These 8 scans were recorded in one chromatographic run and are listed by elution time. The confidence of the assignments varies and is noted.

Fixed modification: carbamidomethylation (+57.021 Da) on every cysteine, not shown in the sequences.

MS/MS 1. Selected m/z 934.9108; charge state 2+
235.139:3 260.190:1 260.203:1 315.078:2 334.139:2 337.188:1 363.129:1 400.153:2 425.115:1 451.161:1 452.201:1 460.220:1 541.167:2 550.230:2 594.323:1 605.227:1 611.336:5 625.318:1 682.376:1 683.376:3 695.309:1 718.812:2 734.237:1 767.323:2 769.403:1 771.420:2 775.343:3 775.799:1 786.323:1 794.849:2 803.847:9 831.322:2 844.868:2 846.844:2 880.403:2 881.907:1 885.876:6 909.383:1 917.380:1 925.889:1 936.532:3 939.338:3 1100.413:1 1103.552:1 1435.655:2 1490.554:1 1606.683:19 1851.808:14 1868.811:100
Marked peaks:
611.336: y5
682.376: y6
769.403: y7
1103.552: y10
594.323: y5-NH3
794.849: y15-NH3++
1490.554: b14-NH3
925.889: precursor-NH3++
683.376: y6 isotope
Match: VYGNNGCNGYSASYTLK via the M+1 peak [medium]
Measured neutral mass: 1867.807 Da (M+1 peak)

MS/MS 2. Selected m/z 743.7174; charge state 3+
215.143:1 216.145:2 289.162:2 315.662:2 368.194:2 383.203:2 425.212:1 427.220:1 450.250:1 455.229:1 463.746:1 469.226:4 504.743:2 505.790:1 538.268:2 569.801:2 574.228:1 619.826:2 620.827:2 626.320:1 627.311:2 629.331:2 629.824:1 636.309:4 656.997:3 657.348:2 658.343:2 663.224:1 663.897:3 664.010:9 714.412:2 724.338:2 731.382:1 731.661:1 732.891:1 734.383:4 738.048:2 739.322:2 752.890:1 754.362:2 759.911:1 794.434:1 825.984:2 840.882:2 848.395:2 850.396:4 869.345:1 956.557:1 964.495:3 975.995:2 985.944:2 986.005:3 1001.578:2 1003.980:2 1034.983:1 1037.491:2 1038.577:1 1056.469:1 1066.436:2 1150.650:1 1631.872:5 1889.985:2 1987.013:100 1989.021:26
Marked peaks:
734.383: y7
425.212: y8++
731.382: y14++
759.911: y15++
1631.872: y16
1889.985: y18
1987.013: y19
469.226: b4
629.824: y12-H2O++
215.143: a2
738.048: precursor-NH3+++
368.194: int PGVN
427.220: int LTDP
Match: EIPEELGGKVNLTDPGVNGYK [fairly high]
Modifications: none
Molecular formula: C98H157N25O34
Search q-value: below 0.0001
Protein match: TonB-linked outer membrane protein, SusC/RagA family (SAMN05444388_10228, A0A1M5IBV6)
Protein's organism: Flavobacterium johnsoniae
Measured neutral mass: 2228.130 Da
Residues the ladder does not order: E1-I2, G8-T13, P15-K21

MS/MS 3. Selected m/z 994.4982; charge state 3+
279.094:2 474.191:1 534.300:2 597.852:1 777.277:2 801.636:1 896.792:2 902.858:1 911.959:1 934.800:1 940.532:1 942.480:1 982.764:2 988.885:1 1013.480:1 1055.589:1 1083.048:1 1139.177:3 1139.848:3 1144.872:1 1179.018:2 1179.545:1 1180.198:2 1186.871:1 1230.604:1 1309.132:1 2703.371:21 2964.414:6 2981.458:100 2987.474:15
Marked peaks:
597.852: y10++
2703.371: y23
279.094: b2
2981.458: precursor
Match: YDPFNNNQMYSVNSIKNNPDLRPIK [low]
Measured neutral mass: 2980.473 Da

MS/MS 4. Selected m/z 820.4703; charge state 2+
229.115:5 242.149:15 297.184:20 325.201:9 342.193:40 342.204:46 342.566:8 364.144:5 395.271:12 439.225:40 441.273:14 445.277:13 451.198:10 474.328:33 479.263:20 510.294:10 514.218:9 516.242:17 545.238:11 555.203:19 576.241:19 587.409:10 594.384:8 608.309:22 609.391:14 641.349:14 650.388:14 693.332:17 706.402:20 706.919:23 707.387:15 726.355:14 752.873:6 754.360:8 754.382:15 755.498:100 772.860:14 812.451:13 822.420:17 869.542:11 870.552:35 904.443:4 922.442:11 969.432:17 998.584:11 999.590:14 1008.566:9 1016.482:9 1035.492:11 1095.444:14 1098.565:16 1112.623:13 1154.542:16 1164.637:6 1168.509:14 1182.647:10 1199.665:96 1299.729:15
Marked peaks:
474.328: y4
587.409: y5
755.498: y7
869.542: y8
998.584: y9
1112.623: y10
1199.665: y11
706.402: y13++
229.115: b2
342.204: b3
441.273: b4
1182.647: y11-NH3
641.349: y12-NH3++
510.294: b5-H2O
754.360: b7-NH3
1035.492: b10-H2O
609.391: int PALTII
999.590: y9 isotope
Match: EVIVSNENPALTIIK [high]
Modifications: none
Molecular formula: C73H126N18O24
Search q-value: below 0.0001
Measured neutral mass: 1638.926 Da
Residues the ladder does not order: E1-V2, P9-A10, T12-K15

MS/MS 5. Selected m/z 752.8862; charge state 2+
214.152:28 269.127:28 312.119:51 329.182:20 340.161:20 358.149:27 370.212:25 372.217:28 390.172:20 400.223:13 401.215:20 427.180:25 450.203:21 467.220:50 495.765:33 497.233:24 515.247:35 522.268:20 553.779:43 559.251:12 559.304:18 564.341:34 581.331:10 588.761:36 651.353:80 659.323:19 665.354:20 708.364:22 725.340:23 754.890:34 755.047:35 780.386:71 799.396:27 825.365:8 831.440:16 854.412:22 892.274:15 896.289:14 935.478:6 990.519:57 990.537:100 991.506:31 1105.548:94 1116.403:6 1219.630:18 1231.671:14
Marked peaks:
467.220: y3
651.353: y5
780.386: y6
990.519: y8
495.765: y8++
1105.548: y9
400.223: b4
515.247: b5
854.412: b8
450.203: y3-NH3
269.127: b3-H2O
497.233: b5-H2O
708.364: b7-NH3
329.182: int SQL
Match: ASQLDPIEALRYE [fairly high]
Modifications: none
Molecular formula: C66H105N17O23
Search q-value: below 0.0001
Measured neutral mass: 1503.758 Da
Residues the ladder does not order: A1-L4, P6-I7, A9-L10, R11-E13

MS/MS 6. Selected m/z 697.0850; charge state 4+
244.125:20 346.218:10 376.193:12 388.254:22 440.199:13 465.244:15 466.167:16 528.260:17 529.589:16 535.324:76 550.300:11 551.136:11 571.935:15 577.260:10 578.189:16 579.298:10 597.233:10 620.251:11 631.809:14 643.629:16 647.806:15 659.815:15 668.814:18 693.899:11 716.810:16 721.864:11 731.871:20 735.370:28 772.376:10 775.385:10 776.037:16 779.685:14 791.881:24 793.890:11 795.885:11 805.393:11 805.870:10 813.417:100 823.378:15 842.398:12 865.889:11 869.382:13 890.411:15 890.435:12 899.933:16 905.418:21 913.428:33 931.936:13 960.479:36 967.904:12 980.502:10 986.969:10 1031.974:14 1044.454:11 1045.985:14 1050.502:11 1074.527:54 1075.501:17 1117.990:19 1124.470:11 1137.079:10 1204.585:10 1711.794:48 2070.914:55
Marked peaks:
388.254: y3
535.324: y4
813.417: y6
960.479: y7
1074.527: y8
346.218: b3
775.385: b7
890.435: b8
791.881: b14++
528.260: b14+++
1711.794: b15
913.428: b16++
986.969: b17++
1044.454: b18++
550.300: b10-H2O++
2070.914: b18-NH3
Match: VVFDKGEDKVYGMNENFDYFQIK [fairly high]
Modifications: none
Molecular formula: C128H185N29O39S
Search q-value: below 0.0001
Protein match: Lipocalin-like domain-containing protein (SAMN05444388_102556, A0A1M5JIU9)
Protein's organism: Flavobacterium johnsoniae
Measured neutral mass: 2784.311 Da
Residues the ladder does not order: V1-F3, D4-E7, K9-N14, Q21-K23

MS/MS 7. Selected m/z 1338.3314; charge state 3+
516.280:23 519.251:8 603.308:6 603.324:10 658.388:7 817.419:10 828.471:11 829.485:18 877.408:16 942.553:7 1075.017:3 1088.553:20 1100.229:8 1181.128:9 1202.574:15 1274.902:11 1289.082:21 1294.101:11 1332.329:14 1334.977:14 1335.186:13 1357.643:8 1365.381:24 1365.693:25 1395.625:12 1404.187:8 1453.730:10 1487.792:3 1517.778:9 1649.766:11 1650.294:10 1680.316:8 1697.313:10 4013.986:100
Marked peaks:
516.280: y5
603.308: y6
877.408: y16++
1649.766: y30++
658.388: b7
828.471: b9
1332.329: precursor-H2O+++
Match: TVSVTGIGINPYVQGFNDANVLTNSGWTQYNVSGPTNK [low]
Measured neutral mass: 4011.972 Da

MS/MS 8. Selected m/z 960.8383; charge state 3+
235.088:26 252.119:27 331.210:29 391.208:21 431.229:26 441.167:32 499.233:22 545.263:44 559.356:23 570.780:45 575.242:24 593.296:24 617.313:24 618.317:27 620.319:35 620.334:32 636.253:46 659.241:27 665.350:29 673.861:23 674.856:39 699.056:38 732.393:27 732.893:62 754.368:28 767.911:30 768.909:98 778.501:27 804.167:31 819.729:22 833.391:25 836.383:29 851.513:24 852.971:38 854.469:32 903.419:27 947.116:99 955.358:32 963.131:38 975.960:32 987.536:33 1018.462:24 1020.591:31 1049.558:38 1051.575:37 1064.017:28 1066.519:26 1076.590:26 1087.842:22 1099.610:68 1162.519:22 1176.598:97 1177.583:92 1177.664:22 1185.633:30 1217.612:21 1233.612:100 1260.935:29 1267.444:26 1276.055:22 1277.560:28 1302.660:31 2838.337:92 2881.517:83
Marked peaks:
559.356: y5
1176.598: y11
1233.612: y12
617.313: y12++
673.861: y13++
1049.558: y20++
570.780: b9++
732.393: b12++
767.911: b13++
852.971: b15++
665.350: y13-NH3++
1302.660: b24-NH3++
Match: LFEYMVSNRPIIAIGPNGSDFADIIK [low]
Measured neutral mass: 2879.493 Da

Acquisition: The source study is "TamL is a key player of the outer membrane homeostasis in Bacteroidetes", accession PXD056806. Sample organism: Flavobacterium johnsoniae. Conditions of this sample: medium: CYE medium. Enzyme used for proteolysis: trypsin. Which instrument? timsTOF Pro.